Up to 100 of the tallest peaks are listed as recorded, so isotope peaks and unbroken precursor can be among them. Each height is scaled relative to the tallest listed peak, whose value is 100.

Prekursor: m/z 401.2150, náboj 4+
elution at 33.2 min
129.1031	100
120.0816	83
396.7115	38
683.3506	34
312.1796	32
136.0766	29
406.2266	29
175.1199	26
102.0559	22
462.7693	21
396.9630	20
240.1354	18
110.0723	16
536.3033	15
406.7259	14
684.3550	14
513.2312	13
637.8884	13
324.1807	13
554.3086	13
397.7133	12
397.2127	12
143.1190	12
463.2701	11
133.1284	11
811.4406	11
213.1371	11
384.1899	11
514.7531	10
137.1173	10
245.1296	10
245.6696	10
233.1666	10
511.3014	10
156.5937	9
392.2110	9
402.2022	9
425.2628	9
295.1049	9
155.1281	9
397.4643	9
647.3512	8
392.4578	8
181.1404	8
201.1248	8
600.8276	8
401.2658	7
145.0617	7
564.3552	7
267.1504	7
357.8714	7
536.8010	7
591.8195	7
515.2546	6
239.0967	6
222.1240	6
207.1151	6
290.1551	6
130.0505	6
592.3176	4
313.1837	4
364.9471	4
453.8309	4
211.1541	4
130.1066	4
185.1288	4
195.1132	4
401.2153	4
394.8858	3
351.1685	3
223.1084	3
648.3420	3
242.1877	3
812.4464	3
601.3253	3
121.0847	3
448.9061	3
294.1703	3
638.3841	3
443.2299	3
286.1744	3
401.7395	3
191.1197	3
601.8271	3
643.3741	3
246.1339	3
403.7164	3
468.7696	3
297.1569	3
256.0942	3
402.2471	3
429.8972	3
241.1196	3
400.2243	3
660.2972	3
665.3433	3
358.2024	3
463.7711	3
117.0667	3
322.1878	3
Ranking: {"EKGSEFLKEELHR": 0.99}
PTMs: none | Elemental formula: C70H112N20O23 | Calculated monoisotopic mass: 1600.8209 Da | Precursor error: +6.2 ppm | Cleavages seen: 11 of 12 | Source protein: Guanine nucleotide exchange factor for Rab-3A (RAB3IL1, Q8TBN0) | Residues: 73-85 | Observed mass: 1600.831 Da
Annotation: immonium F = 120.0816 | p-H2O++++ = 396.7115 | y5 = 683.3506 | y2 = 312.1796 | y6++ = 406.2266 | y1 = 175.1199 | a1 = 102.0559 | y7++ = 462.7693 | p-H2O++++ 13C = 396.9630 | b2-H2O = 240.1354 | immonium H = 110.0723 | y8++ = 536.3033 | y6++ 13C = 406.7259 | y5 13C = 684.3550 | b5-H2O = 513.2312 | y4 = 554.3086 | p-H2O++++ 13C2 = 397.2127 | y7++ 13C = 463.2701 | y6 = 811.4406 | y3++ = 213.1371 | b4-H2O = 384.1899 | y2++ = 156.5937 | internal-KGSE = 402.2022 | y3 = 425.2628 | p-H2O++++ 13C3 = 397.4643 | y9++ = 600.8276 | internal-GS = 145.0617 | y8+++ = 357.8714 | y8++ 13C = 536.8010 | y9-H2O++ = 591.8195 | y9-H2O++ 13C = 592.3176 | y2 13C = 313.1837 | p++++ = 401.2153 | internal-LK = 242.1877 | y6 13C = 812.4464 | y9++ 13C = 601.3253 | immonium F 13C = 121.0847 | y11+++ = 448.9061 | y2-H2O = 294.1703 | y9++ 13C2 = 601.8271 | b3-H2O = 297.1569 | y10+++ = 429.8972 | b2-NH3 = 241.1196 | b6-H2O = 660.2972 | y5-H2O = 665.3433 | y8+++ 13C = 358.2024 | y7++ 13C2 = 463.7711 | internal-GS-CO = 117.0667

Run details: The sample originates from Homo sapiens. The sample: extract: whole proteome; method: triplex SILAC (light/medium/heavy), basic reversed-phase fractionation, Q Exactive; silac mix: light DMSO, medium lenalidomide 1 uM, heavy lenalidomide 10 uM; fraction: 15. The protease here was trypsin. Spectra were acquired by HCD fragmentation.